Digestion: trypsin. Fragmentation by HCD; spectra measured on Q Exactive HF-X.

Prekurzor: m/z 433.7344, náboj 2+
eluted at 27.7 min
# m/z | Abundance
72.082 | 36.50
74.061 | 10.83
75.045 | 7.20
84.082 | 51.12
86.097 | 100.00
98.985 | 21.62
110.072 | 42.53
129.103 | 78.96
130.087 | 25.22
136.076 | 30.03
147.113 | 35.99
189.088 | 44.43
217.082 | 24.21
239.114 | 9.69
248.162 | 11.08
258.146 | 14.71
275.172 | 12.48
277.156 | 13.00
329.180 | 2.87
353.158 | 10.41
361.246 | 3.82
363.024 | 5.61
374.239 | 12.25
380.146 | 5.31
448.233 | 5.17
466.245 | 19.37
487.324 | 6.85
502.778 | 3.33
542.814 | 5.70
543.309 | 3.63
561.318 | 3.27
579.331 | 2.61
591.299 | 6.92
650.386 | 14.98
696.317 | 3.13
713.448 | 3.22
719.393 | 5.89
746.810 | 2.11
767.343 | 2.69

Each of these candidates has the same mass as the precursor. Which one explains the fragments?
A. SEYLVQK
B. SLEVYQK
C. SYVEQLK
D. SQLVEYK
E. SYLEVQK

Answer: A

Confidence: 99%
Peak labels: 86.097 = immonium L/I, 129.103 = y1-H2O, 84.082 = immonium K-NH3, 189.088 = a2, 72.082 = immonium V, 147.113 = y1, 136.076 = immonium Y, 130.087 = y1-NH3, 217.082 = b2, 650.386 = y5, 258.146 = y2-NH3, 277.156 = internal-YL, 275.172 = y2, 374.239 = y3, 487.324 = y4, 380.146 = b3
Likely co-fragmented peptide: HTNILKDDITK [z=3] - 239.114 = b2, 248.162 = y2, 353.158 = b3, 361.246 = y3, 466.245 = b4, 591.299 = y5, 719.393 = y6